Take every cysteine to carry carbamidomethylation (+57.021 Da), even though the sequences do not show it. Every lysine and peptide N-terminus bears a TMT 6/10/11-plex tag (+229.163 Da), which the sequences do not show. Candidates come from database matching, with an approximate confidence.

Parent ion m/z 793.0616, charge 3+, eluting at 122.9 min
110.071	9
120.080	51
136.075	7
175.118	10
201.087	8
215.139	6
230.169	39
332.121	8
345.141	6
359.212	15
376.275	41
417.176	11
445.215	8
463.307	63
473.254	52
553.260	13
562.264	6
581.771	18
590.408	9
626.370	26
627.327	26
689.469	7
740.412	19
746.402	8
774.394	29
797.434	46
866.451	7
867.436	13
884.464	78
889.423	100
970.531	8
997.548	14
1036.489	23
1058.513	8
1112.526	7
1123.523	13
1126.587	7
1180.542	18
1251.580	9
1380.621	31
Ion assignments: 120.080: Imm-F; 136.075: Imm-Y; 201.087: AE internal; 230.169: tag ion; 345.141: SGAE internal; 359.212: b1; 376.275: y1; 417.176: PGFD internal; 463.307: y2; 473.254: b2; 626.370: y3; 627.327: b4; 740.412: y4; 746.402: a5; 774.394: b5; 797.434: y5; 866.451: y6-H2O; 867.436: y6-NH3; 884.464: y6; 889.423: b6; 997.548: y7; 1036.489: b7; 1123.523: b8; 1126.587: y8; 1180.542: b9; 1251.580: b10; 1380.621: b11
Likeliest peptide: ENPGFDFSGAEISGNYSK
Estimated confidence: near certain, 99%
Elemental formula: C100[13C]8H159N23[15N]2O35; Calculated monoisotopic mass: 2376.1640 Da; Error: -0.4 ppm; Bond coverage: 16 of 17; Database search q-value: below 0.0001; Protein match: CS domain-containing protein (NUDCD2, A0ABI7WWW7); Protein positions: 130-147; Species: Felis catus; Order taken from the database: P3-G4

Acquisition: The sample comes from Felis catus. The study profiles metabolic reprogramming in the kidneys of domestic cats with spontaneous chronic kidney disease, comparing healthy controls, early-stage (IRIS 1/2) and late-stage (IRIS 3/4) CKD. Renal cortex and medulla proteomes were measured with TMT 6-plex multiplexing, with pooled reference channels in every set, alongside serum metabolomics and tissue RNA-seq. The proteins underwent trypsin digestion. Analysis was carried out on Orbitrap Fusion Lumos.